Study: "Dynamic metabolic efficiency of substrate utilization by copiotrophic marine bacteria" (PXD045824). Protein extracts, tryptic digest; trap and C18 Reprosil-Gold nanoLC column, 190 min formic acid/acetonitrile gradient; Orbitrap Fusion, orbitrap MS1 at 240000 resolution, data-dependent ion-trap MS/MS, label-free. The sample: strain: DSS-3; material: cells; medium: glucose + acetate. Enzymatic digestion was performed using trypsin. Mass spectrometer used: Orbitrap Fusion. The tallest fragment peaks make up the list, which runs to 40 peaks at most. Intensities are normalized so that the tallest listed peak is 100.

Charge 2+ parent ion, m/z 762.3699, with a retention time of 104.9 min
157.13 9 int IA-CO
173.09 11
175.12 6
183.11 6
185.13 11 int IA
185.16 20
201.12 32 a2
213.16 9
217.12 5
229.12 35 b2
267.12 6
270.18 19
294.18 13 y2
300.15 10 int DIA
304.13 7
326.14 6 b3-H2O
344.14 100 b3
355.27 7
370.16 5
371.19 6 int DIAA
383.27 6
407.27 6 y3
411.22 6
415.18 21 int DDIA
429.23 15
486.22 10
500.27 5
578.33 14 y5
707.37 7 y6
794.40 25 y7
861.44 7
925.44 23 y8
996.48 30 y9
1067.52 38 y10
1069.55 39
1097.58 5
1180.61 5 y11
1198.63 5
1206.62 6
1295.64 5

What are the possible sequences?
LDDIAAMSEGNLFK
Reliability: highly likely, 90%